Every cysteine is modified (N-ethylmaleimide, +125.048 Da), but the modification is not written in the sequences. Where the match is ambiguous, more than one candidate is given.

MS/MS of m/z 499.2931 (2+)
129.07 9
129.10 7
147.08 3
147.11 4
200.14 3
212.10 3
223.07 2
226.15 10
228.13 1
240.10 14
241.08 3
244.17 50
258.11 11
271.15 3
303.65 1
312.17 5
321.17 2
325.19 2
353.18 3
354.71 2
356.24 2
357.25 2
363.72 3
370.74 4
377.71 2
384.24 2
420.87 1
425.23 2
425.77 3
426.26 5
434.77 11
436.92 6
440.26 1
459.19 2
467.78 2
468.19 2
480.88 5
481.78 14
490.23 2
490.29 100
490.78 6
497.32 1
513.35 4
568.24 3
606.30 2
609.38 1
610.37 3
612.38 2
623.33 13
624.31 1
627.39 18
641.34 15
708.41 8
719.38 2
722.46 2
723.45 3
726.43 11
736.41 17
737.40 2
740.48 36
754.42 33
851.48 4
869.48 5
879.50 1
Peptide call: EQLNRIPK, confident
Modifications: none
Calculated monoisotopic mass: 996.5716 Da
Cleavages seen: 7 of 7
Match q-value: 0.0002
Order not shown by the fragments: none
Fragment assignments:
129.07 9 ?
129.10 7 y1-H2O
147.08 3 ?
147.11 4 y1
200.14 3 internal LN-CO
212.10 3 ?
223.07 2 ?
226.15 10 y2-H2O
228.13 1 internal LN
240.10 14 b2-H2O
241.08 3 b2-NH3
244.17 50 y2
258.11 11 b2
271.15 3 internal NR
303.65 1 ?
312.17 5 b5-H2O^2
321.17 2 b5^2
325.19 2 ?
353.18 3 b3-H2O
354.71 2 ?
356.24 2 ?
357.25 2 y3
363.72 3 ?
370.74 4 y6^2
377.71 2 b6^2
384.24 2 internal LNR
420.87 1 ?
425.23 2 ?
425.77 3 ?
426.26 5 y7-NH3^2
434.77 11 y7^2
436.92 6 ?
440.26 1 ?
459.19 2 ?
467.78 2 ?
468.19 2 ?
480.88 5 ?
481.78 14 ?
490.23 2 ?
490.29 100 precursor-H2O^2
490.78 6 precursor-NH3^2
497.32 1 internal LNRI
513.35 4 y4
568.24 3 ?
606.30 2 ?
609.38 1 ?
610.37 3 y5-NH3
612.38 2 ?
623.33 13 b5-H2O
624.31 1 b5-NH3
627.39 18 y5
641.34 15 b5
708.41 8 ?
719.38 2 ?
722.46 2 ?
723.45 3 y6-NH3
726.43 11 a6
736.41 17 b6-H2O
737.40 2 b6-NH3
740.48 36 y6
754.42 33 b6
851.48 4 b7
869.48 5 ?
879.50 1 ?

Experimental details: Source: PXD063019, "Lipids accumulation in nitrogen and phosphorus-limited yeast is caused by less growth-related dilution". Species in the dataset: Yarrowia lipolytica and Rhodotorula toruloides. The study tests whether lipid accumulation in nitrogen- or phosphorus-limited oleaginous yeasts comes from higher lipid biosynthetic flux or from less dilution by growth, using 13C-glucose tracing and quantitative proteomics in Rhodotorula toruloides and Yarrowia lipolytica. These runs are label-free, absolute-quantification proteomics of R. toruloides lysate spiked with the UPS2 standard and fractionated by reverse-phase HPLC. The sample was digested using trypsin. Fragmentation by HCD.